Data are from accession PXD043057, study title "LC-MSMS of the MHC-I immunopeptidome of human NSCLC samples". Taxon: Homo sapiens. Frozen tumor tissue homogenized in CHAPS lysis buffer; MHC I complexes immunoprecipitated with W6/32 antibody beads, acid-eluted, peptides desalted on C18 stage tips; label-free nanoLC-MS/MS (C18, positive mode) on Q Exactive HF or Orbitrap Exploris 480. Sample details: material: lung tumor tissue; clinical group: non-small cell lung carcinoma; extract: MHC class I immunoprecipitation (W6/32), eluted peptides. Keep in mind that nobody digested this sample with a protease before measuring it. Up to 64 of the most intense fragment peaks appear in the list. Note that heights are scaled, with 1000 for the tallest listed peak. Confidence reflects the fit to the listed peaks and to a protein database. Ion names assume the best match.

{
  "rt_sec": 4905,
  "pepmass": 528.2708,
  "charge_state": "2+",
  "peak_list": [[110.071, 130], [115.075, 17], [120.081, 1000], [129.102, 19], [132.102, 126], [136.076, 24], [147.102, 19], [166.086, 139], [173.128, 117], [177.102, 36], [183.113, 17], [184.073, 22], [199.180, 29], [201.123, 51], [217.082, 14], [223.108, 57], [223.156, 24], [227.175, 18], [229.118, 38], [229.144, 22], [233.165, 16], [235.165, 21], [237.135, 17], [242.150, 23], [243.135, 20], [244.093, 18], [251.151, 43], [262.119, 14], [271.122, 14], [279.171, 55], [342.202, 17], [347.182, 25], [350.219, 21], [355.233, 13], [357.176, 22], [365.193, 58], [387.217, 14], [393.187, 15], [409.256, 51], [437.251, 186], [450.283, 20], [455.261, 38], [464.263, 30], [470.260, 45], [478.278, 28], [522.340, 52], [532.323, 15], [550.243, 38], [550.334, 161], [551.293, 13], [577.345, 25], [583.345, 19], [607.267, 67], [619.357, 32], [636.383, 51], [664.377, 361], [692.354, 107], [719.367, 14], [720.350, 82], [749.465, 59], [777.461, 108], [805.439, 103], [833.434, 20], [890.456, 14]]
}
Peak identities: y1 +F = 166.086 | y2 +G = 223.108 | b4 = 550.243 | b5 +G = 607.267 | b6 +L = 720.350 | b7 +L = 833.434 | b8 +G = 890.456 | b2-NH3 = 271.122 | a6 = 692.354 | a7 = 805.439 | Imm-F = 120.081
Suggested sequence: MRFDGLLGF
Posterior probability: 0.99
Mods: none
Intensity explained: 40%
Cleavages seen: 5 of 8
Protein: Tudor-interacting repair regulator protein (NUDT16L1, Q9BRJ7)
Protein positions: 54-62
Organism: Homo sapiens
Neutral mass: 1054.527 Da
Order taken from the database: M1-D4